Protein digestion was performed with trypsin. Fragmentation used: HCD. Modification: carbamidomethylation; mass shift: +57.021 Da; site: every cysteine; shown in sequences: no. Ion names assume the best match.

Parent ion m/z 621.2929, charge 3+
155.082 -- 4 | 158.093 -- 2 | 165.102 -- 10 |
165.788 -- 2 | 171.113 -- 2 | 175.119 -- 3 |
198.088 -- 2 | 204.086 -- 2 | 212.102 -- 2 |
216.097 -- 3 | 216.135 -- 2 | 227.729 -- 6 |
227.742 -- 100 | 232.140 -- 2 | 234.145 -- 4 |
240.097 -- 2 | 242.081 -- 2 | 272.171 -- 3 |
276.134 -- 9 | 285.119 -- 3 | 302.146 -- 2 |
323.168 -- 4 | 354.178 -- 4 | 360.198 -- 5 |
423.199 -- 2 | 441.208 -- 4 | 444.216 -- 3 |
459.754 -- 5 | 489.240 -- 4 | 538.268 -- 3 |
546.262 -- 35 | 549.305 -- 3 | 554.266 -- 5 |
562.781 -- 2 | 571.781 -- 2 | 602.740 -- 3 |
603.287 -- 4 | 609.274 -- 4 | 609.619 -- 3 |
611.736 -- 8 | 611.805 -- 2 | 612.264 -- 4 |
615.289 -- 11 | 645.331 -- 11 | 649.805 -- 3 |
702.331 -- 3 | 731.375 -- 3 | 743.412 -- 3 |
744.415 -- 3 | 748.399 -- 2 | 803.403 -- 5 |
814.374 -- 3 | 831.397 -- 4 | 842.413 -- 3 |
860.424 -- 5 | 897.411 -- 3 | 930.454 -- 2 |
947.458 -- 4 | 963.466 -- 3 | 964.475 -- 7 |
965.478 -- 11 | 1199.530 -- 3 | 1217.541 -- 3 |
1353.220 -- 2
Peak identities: y1+ = 175.119, y2+ = 232.140, y3+ = 360.198, y4+ = 489.240, y5+ = 546.262, y6+ = 645.331, y6++ = 323.168, y8+ = 803.403, y9+ = 860.424, y10+ = 947.458, b5+ = 354.178, b6+ = 441.208, b11+ = 814.374, b16+ = 1217.541, y9-H2O+ = 842.413, y16-H2O++ = 702.331, b6-H2O+ = 423.199, b12-H2O+ = 897.411, b16-H2O+ = 1199.530, a3+ = 158.093, parent-H2O+++ = 615.289, int. ASG-H2O = 198.088, int. GGP = 212.102, int. ASG = 216.097
Peptide call: AGGPASGTGSATSGGTVGEQGR
Confidence in the match: very high
Formula: C72H120N26O32 | Calculated monoisotopic mass: 1860.8562 Da | Cleavages seen: 12 of 21 | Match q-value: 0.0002 | Residues whose order the peaks leave open: A1-A5, G7-A11, G15-T16